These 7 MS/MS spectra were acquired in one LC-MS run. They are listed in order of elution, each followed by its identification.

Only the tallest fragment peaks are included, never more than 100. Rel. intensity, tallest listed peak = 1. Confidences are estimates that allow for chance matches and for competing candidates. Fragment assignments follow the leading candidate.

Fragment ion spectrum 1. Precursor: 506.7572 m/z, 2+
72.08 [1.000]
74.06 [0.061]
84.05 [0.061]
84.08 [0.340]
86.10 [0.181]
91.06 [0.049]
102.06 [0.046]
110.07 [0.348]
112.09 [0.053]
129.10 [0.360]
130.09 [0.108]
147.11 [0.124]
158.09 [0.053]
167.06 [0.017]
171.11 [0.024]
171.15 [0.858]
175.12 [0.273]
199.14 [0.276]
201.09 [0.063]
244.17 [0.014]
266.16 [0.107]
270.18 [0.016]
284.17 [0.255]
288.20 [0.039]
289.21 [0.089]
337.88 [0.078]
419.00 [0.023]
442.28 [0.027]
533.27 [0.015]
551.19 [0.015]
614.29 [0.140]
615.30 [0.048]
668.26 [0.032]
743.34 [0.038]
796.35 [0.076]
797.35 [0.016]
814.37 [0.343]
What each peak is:
147.11 y1 +K
284.17 y2 +H
614.29 y6
743.34 y7 +E
814.37 y8 +A
199.14 b2 +VV
270.18 b3 +A
129.10 y1-H2O
130.09 y1-NH3
266.16 y2-H2O
796.35 y8-H2O
797.35 y8-NH3
171.15 a2
171.11 internal-VA
201.09 internal-AE
72.08 imm(V)
84.05 imm(E-H2O)
84.08 imm(K-NH3)
102.06 imm(E)
110.07 imm(H)
First choice: VVAESAGDHK, probability 99%
Mods: none | Explained intensity: 81% | Species: Leishmania mexicana | Observed mass: 1011.500 Da

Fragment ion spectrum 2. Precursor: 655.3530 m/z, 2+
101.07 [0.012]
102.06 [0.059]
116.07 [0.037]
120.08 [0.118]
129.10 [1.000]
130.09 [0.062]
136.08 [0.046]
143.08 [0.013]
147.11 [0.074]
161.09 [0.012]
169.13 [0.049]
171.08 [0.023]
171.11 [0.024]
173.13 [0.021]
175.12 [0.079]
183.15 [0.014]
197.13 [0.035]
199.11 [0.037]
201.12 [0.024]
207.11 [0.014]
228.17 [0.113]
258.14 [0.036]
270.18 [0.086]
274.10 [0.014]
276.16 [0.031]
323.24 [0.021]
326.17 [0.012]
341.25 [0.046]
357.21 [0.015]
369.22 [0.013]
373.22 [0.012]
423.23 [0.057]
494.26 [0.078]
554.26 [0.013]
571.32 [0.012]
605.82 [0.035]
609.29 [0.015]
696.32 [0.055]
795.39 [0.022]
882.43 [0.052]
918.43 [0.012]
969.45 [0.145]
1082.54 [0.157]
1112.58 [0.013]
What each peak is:
147.11 y1 +K
276.16 y2 +E
423.23 y3 +F
494.26 y4 +A
609.29 y5 +D
696.32 y6 +S
795.39 y7 +V
882.43 y8 +S
969.45 y9 +S
1082.54 y10 +L
605.82 y11^2 +K
228.17 b2 +VK
341.25 b3 +L
129.10 y1-H2O
130.09 y1-NH3
258.14 y2-H2O
323.24 b3-H2O
274.10 internal-SDA
102.06 imm(E)
120.08 imm(F)
First choice: VKLSSVSDAFEK, probability 99%
Mods: none | Explained intensity: 78% | Observed mass: 1308.691 Da

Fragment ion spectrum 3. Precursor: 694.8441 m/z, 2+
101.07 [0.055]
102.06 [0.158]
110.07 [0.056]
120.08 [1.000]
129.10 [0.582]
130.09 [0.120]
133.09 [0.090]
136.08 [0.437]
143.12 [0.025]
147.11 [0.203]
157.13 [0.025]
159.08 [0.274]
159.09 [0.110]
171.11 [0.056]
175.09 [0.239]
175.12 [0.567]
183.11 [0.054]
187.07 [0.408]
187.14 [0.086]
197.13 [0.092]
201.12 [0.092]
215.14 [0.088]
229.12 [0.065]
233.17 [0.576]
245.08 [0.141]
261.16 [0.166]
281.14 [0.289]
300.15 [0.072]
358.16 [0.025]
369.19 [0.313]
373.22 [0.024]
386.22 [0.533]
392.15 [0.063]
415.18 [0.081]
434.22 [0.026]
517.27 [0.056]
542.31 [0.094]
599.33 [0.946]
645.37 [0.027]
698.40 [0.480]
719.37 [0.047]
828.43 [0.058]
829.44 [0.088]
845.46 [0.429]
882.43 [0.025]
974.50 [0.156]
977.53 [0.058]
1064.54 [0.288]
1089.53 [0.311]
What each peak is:
175.12 y1 +R
386.22 y3 +PN
599.33 y6 +GGV
698.40 y7 +V
845.46 y8 +F
974.50 y9 +E
1089.53 y10 +D
187.07 b2 +DA
300.15 b3 +L
415.18 b4 +D
369.19 y3-NH3
159.08 a2
197.13 internal-VP
201.12 internal-LD-CO
229.12 internal-LD
245.08 internal-DE
358.16 internal-LDE
392.15 internal-DEF
102.06 imm(E)
120.08 imm(F)
First choice: DALDEFVGGVPNR, probability 99%
Mods: none | Explained intensity: 61% | Species: Leishmania mexicana | Observed mass: 1387.674 Da

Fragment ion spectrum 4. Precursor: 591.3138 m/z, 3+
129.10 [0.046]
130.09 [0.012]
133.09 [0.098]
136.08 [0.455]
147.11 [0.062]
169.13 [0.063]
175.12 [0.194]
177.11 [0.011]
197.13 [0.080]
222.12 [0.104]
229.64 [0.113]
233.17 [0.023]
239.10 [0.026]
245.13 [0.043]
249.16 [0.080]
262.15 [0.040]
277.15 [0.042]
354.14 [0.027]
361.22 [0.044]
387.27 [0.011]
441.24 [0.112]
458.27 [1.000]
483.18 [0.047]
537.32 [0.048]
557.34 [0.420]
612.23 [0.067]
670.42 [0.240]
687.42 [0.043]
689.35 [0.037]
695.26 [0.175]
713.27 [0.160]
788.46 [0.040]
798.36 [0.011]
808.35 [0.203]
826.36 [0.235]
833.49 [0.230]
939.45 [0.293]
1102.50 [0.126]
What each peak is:
175.12 y1 +R
262.15 y2 +S
361.22 y3 +V
458.27 y4 +P
229.64 y4^2
557.34 y5 +V
670.42 y6 +I
833.49 y7 +Y
354.14 b3 +SEH
483.18 b4 +E
612.23 b5 +E
713.27 b6 +T
826.36 b7 +L
939.45 b8 +L
1102.50 b9 +Y
245.13 y2-NH3
441.24 y4-NH3
695.26 b6-H2O
808.35 b7-H2O
798.36 a7
169.13 internal-VP-CO
197.13 internal-VP
249.16 internal-LY-CO
277.15 internal-LY
136.08 imm(Y)
First choice: SEHEETLLYIVPVSR, probability 99%
Mods: none | Explained intensity: 89% | Species: Leishmania mexicana | Observed mass: 1770.920 Da

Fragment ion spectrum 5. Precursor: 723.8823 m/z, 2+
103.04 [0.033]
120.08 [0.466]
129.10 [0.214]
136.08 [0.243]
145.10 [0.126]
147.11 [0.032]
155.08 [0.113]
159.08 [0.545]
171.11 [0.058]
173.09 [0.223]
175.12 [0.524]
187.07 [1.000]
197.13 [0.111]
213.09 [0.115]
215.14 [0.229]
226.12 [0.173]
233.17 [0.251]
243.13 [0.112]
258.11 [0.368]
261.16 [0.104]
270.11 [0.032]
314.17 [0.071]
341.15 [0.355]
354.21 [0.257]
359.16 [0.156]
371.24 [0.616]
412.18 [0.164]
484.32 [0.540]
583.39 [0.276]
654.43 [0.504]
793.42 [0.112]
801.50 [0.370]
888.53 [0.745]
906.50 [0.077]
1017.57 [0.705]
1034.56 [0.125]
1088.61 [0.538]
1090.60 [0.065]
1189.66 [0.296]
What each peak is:
175.12 y1 +R
371.24 y3 +PV
484.32 y4 +L
583.39 y5 +V
654.43 y6 +A
801.50 y7 +F
888.53 y8 +S
1017.57 y9 +E
1088.61 y10 +A
1189.66 y11 +T
187.07 b2 +DA
258.11 b3 +A
359.16 b4 +T
354.21 y3-NH3
341.15 b4-H2O
412.18 b5-H2O
159.08 a2
145.10 internal-AT-CO
155.08 internal-AT-H2O
171.11 internal-AV
173.09 internal-AT
197.13 internal-PV
120.08 imm(F)
First choice: DAATAESFAVLPVR, probability 99%
Mods: none | Explained intensity: 82% | Species: Leishmania mexicana | Observed mass: 1445.750 Da

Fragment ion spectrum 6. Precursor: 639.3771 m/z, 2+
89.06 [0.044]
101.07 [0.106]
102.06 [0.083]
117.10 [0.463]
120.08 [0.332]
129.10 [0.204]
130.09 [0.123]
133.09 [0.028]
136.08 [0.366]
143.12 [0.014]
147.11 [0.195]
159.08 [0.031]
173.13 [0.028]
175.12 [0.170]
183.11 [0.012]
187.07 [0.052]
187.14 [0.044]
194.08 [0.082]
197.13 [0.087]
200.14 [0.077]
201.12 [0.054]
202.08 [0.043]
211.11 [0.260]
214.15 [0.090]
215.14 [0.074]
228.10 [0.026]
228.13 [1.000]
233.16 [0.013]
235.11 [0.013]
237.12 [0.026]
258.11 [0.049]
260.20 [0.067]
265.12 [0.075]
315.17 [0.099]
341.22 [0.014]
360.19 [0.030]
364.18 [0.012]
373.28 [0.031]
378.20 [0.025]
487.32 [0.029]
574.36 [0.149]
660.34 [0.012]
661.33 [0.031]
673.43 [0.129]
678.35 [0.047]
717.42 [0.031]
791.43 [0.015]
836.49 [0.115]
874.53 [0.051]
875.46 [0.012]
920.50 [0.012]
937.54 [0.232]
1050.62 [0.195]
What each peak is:
147.11 y1 +K
260.20 y2 +L
373.28 y3 +L
487.32 y4 +N
574.36 y5 +S
673.43 y6 +V
836.49 y7 +Y
937.54 y8 +T
1050.62 y9 +I
228.13 b2 +VQ
341.22 b3 +I
791.43 b7
129.10 y1-H2O
130.09 y1-NH3
211.11 b2-NH3
200.14 a2
187.14 internal-IT-CO
197.13 internal-IT-H2O
202.08 internal-SN
215.14 internal-IT
237.12 internal-TY-CO
265.12 internal-TY
315.17 internal-SNL
360.19 internal-ITY-H2O
378.20 internal-ITY
101.07 imm(Q)
136.08 imm(Y)
First choice: VQITYVSNLLK, probability 99%
Mods: none | Explained intensity: 68% | Species: Leishmania mexicana | Observed mass: 1276.740 Da

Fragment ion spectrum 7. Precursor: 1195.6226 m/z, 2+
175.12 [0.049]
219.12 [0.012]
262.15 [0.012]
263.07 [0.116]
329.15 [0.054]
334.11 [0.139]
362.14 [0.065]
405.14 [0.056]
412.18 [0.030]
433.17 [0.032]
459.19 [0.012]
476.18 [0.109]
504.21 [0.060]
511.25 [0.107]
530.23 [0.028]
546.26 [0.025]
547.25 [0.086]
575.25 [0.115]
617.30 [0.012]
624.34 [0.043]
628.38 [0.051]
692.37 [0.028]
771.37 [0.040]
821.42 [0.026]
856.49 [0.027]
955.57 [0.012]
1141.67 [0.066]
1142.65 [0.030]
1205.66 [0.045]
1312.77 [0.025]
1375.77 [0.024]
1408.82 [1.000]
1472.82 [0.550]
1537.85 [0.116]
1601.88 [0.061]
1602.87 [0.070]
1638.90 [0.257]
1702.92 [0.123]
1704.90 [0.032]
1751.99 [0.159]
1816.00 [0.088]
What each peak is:
175.12 y1 +R
262.15 y2 +S
692.37 y6
821.42 y7 +E
1205.66 y11
1375.77 y13 +GL
1472.82 y14 +P
1601.88 y15 +E
1702.92 y16 +T
1816.00 y17 +L
329.15 b4
476.18 b5 +M[Oxidation]
575.25 b6 +V
628.38 y6-CH4SO
856.49 y8-CH4SO
955.57 y9-CH4SO
1408.82 y14-CH4SO
1751.99 y17-CH4SO
412.18 b5-CH4SO
511.25 b6-CH4SO
624.34 b7-CH4SO
771.37 b8-H2O
334.11 internal-ADM[Oxidation]
362.14 internal-DM[Oxidation]V
433.17 internal-ADM[Oxidation]V
1602.87 y15 iso1
First choice: AAADM[Oxidation]VLTEPGLSVVVEAM[Oxidation]LVSR, probability 99%
Mods: oxidation on M5 and oxidation on M19 | Explained intensity: 77% | Species: Leishmania mexicana | Observed mass: 2389.231 Da

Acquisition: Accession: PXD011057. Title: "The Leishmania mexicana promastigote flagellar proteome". The sample originates from Leishmania mexicana MHOM/GT/2001/U1103. The study defines the protein composition of the Leishmania mexicana promastigote flagellum. Promastigotes were deflagellated by calcium shock and mechanical shearing; isolated flagella and deflagellated cell bodies were each split into detergent-soluble and detergent-insoluble fractions, and the four fractions were compared by label-free spectral index quantitation (SINQ) to find proteins enriched in each. Sample details: run type: fraction series; time: promastigote stage; material: deflagellated cell bodies; extract: detergent-soluble (1% octylglucoside supernatant); fraction: gel slice 3. The peptides come from proteins digested with trypsin. Instrument of acquisition: Q Exactive.